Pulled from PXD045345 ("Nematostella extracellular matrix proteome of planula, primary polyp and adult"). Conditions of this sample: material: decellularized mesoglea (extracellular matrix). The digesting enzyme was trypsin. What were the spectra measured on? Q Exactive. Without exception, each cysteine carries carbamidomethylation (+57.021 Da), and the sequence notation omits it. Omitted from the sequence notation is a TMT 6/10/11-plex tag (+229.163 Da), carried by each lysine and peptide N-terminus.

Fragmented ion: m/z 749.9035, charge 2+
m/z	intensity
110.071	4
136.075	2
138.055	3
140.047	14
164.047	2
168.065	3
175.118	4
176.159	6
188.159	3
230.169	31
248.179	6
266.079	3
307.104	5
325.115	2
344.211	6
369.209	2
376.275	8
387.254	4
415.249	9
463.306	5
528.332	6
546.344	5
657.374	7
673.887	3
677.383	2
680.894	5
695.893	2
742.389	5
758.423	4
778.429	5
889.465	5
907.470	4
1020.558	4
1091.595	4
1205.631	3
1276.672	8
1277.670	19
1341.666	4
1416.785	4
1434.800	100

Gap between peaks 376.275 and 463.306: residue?
The interval measures 87.031 and matches serine (S), residue mass 87.032.

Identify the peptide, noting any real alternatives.
NALETMM(ox)SK
Posterior probability: 95%
Competing matches: NALETM(ox)MSK (5%)
The doubt is over which residue is modified.

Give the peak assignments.
tag ion (230.169); b1 (344.211); y1 (376.275); a2 (387.254); b2 (415.249); y2 (463.306); b3 (528.332); y3-CH4SO (546.344); b4 (657.374); y4-CH4SO (677.383); b5 (758.423); y5-CH4SO (778.429); b6 (889.465); y6-CH4SO (907.470); y7-CH4SO (1020.558); y8-CH4SO (1091.595)

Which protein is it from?
Dedicator of cytokinesis 1 (NEMVEDRAFT_v1g159083, A7RIE1), residues 1478 to 1486.